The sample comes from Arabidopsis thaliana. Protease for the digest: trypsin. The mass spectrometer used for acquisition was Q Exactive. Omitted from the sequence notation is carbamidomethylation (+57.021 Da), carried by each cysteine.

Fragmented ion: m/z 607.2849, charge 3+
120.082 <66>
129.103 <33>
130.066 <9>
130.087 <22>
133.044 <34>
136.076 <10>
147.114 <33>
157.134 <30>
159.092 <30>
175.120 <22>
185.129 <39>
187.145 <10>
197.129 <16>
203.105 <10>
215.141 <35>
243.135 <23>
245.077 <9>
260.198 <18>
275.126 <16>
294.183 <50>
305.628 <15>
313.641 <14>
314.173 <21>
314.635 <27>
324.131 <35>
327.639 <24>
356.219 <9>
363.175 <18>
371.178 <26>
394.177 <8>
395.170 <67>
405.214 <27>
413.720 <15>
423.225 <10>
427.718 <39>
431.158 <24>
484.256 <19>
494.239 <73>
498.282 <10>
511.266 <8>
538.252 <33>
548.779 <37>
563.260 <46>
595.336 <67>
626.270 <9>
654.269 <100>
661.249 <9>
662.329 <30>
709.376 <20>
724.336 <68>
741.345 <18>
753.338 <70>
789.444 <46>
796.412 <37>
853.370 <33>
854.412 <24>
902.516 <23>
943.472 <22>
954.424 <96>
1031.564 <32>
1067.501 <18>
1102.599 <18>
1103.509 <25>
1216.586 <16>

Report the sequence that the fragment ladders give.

The precursor's neutral mass is 1818.833 Da, given m/z 607.2849 and charge 3+.

Here is the y series, read from the C-terminus and starting from water plus a proton (19.018):
y1 147.114: +128.096 = K
y2 294.183: +147.069 = F
y3 423.225: +129.042 = E
y4 538.252: +115.027 = D
y5 724.336: +186.084 = W
y6 853.370: +129.034 = E
y7 954.424: +101.054 = T
y8 1067.501: +113.077 = L/I
Going from the last y ion to the whole peptide (MH+): 752.34 = a gap (residues unknown)

The b series is read from the N-terminus and starts from a proton (1.007):
b? 324.131: +323.124 = a gap that fits H + W (order open)
b? 395.170: +71.039 = A
b? 494.239: +99.069 = V
b? 654.269: +160.030 = C(+57.02)
b? 753.338: +99.069 = V

Result: [gap 323.124]AVCVLTEWDEFK, incomplete where a mass is shown. Read L as L or I.

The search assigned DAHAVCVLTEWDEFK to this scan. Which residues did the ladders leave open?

323.124 = DAH (calculated 323.123)
Whole peptide: calculated 1818.825 Da, measured 1818.833.

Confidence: 0.98
Assignments:
mz,ion
147.114,y1
294.183,y2
423.225,y3
538.252,y4
724.336,y5
853.370,y6
954.424,y7
1067.501,y8
324.131,b3
395.170,b4
494.239,b5
654.269,b6
327.639,b6^2
753.338,b7
129.103,y1-H2O
130.087,y1-NH3
405.214,y3-H2O
626.270,a6
187.145,int LT-CO
197.129,int LT-H2O
215.141,int LT
245.077,int DE
431.158,int EWD
120.082,immonium F
133.044,immonium C(cam)
159.092,immonium W